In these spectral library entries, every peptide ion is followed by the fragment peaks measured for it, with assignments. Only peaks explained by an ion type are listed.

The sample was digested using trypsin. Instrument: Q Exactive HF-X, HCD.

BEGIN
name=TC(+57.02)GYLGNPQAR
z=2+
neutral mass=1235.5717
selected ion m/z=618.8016
101.073:5 (Imm-Q)
133.045:4 (Imm-C(cam))
136.078:9 (Imm-Y)
158.094:4 (y1-NH3)
175.121:25 (y1)
218.063:8 (C(+57.02)G internal)
226.121:3 (PQ internal)
234.094:15 (a2)
246.159:5 (y2)
262.089:46 (b2)
301.101:5 (b3-H2O)
319.112:35 (b3)
381.127:18 (C(+57.02)GY internal)
454.179:21 (a4)
454.247:6 (y4-NH3)
464.163:3 (b4-H2O)
471.274:41 (y4)
482.178:11 (b4)
577.251:4 (b5-H2O)
585.321:12 (y5)
642.341:89 (y6)
755.426:64 (y7)
918.494:21 (y8)
975.514:100 (y9)
END
Conf.: almost certain

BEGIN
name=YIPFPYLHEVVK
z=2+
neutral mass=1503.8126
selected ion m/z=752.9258
110.073:2 (Imm-H)
120.083:5 (Imm-F)
129.104:4 (y1-H2O)
130.088:4 (y1-NH3)
136.078:40 (Imm-Y)
147.115:9 (y1)
201.126:5 (EV-CO internal)
211.147:1 (IP internal)
217.137:93 (PF-CO internal)
229.121:4 (EV internal)
233.132:5 (PY-CO internal)
245.132:57 (PF internal)
246.183:5 (y2)
249.163:79 (a2)
261.127:5 (PY internal)
277.159:19 (b2)
342.186:1 (PFP internal)
345.253:2 (y3)
366.182:2 (HEV internal)
374.212:6 (b3)
408.197:2 (FPY internal)
444.257:1 (y7++)
465.252:2 (HEVV internal)
474.298:4 (y4)
492.786:75 (y8++)
505.254:2 (PFPY internal)
511.270:3 (PYLH internal)
566.321:15 (y9++)
590.342:1 (a5)
611.360:12 (y5)
614.848:29 (y10++)
618.337:2 (b5)
640.316:6 (PYLHE internal)
724.444:9 (y6)
739.387:12 (PYLHEV internal)
755.396:4 (PFPYLH internal)
887.510:6 (y7)
966.547:2 (y8-H2O)
984.563:100 (y8)
1131.634:6 (y9)
1228.688:38 (y10)
END
Conf.: almost certain

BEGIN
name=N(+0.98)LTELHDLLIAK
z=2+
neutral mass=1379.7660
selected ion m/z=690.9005
110.073:9 (Imm-H)
129.104:44 (y1-H2O)
130.088:28 (y1-NH3)
147.115:61 (y1)
200.142:16 (y2-H2O)
201.126:100 (a2)
213.090:10 (TE-H2O internal)
218.153:91 (y2)
229.121:56 (b2)
231.100:19 (TE internal)
312.160:28 (b3-H2O)
330.170:25 (b3)
331.238:23 (y3)
405.253:16 (y7++)
441.204:35 (b4-H2O)
444.324:12 (y4)
459.213:21 (b4)
461.796:17 (y8++)
479.268:14 (LHDL internal)
517.311:9 (y9-H2O++)
526.320:12 (y9++)
557.410:16 (y5)
567.838:7 (y10-H2O++)
576.842:62 (y10++)
633.386:11 (y11++)
672.439:24 (y6)
681.369:7 (a6)
681.895:17 (p-H2O++)
709.362:20 (b6)
809.499:66 (y7)
824.388:21 (b7)
922.584:34 (y8)
937.474:39 (b8)
1050.561:58 (b9)
1152.678:25 (y10)
1163.648:21 (b10)
1234.692:8 (b11)
END
Conf.: almost certain

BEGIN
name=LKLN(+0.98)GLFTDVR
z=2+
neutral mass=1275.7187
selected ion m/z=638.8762
120.083:20 (Imm-F)
175.121:12 (y1)
225.163:5 (b2-NH3)
242.190:48 (b2)
274.191:100 (y2)
337.264:9 (b3-H2O)
355.275:23 (b3)
357.220:5 (KLN(+0.98) internal)
470.304:14 (b4)
490.271:4 (y4)
518.289:4 (y9++)
582.333:20 (y10++)
629.869:3 (p-H2O++)
630.372:4 (p-H2O++ isotope)
750.427:5 (y6)
807.447:42 (y7)
905.445:4 (y8-NH3)
922.475:67 (y8)
1003.558:13 (b9)
1035.561:87 (y9)
END
Conf.: almost certain